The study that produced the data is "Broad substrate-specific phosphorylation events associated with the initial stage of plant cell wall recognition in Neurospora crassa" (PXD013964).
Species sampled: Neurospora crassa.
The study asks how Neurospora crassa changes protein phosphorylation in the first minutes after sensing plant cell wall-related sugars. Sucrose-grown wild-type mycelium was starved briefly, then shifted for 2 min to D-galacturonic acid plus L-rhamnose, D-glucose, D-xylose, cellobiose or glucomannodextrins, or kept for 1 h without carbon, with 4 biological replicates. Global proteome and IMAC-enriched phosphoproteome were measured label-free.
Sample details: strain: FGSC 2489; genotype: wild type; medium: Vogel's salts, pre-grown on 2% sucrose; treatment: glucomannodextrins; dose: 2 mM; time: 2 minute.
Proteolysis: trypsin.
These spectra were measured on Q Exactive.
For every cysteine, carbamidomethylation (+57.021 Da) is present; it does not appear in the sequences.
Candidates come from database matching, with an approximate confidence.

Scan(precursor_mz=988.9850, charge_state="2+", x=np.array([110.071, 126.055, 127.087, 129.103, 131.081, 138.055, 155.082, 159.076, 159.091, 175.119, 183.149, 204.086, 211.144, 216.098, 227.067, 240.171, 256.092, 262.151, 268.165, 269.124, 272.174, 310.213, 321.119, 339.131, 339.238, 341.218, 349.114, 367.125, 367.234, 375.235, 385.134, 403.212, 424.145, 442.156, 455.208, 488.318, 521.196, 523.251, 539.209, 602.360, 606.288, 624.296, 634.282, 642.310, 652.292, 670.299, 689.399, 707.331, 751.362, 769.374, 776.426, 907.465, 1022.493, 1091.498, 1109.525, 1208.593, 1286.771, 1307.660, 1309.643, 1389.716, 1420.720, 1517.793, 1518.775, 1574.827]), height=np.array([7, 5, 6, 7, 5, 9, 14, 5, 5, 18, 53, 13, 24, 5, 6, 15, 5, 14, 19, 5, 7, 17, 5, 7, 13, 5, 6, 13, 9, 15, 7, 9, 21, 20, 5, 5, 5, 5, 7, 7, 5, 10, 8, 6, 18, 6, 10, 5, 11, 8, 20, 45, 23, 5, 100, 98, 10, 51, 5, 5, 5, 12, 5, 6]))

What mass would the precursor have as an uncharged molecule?
M = (m/z − 1.00728) × 2 = 1975.955 Da.

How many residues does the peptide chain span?
19 residues.

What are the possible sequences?
EDGTGPIVVSDMSSNILSR (almost certain)

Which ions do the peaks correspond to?
175.12 = y1 | 262.15 = y2 | 375.24 = y3 | 488.32 = y4 | 602.36 = y5 | 689.40 = y6 | 776.43 = y7 | 907.47 = y8 | 1022.49 = y9 | 1109.53 = y10 | 1208.59 = y11 | 1307.66 = y12 | 1517.79 = y14 | 1574.83 = y15 | 670.30 = b7 | 769.37 = b8 | 227.07 = b2-H2O | 385.13 = b4-H2O | 442.16 = b5-H2O | 539.21 = b6-H2O | 652.29 = b7-H2O | 751.36 = b8-H2O | 642.31 = a7 | 127.09 = internal-GP-CO | 131.08 = internal-GT-CO | 155.08 = internal-GP | 159.08 = internal-GT | 183.15 = internal-PI-CO | 211.14 = internal-PI | 216.10 = internal-GTG | 268.17 = internal-GPI | 310.21 = internal-PIV | 341.22 = internal-NIL | 367.23 = internal-GPIV

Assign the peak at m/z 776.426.
You are looking at y7 at m/z 776.426, which corresponds to the last 7 residues (SSNILSR), charge 1+.

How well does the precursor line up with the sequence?
A theoretical m/z of 988.9833 puts the error at +1.7 ppm.